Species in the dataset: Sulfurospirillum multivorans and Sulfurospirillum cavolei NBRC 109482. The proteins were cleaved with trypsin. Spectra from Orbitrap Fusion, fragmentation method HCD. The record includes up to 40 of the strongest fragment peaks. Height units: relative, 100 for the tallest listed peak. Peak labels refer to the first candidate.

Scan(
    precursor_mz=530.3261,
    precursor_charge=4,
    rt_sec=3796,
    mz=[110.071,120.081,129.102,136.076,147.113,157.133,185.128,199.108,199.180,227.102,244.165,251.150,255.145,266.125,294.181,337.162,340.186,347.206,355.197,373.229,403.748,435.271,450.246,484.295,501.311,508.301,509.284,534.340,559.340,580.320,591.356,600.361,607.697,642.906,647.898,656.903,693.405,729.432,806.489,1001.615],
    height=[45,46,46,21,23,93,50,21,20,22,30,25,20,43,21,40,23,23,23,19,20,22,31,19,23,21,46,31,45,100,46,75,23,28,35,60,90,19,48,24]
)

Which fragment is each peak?
147.113 y1 +K
244.165 y2 +P
509.284 y4 +HQ
255.145 y4++
580.320 y5 +A
693.405 y6 +L
347.206 y6++
806.489 y7 +L
403.748 y7++
559.340 y10++ +PTI
373.229 y10+++
607.697 y16+++
484.295 y17++++ +L
185.128 b2 +AL
435.271 b4 +LH
534.340 b5 +V
1001.615 b9
501.311 b9++
600.361 b11++ +PT
656.903 b12++ +I
129.102 y1-H2O
355.197 y3-NH3
591.356 b11-H2O++
647.898 b12-H2O++
157.133 a2
199.108 int. PT
227.102 int. PE
251.150 int. LH
266.125 int. HQ
337.162 int. AHQ
340.186 int. PEL
450.246 int. LAHQ
110.071 imm. H

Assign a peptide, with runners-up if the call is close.
#1 ALLHVKPELPTILLAHQPK, probability 99%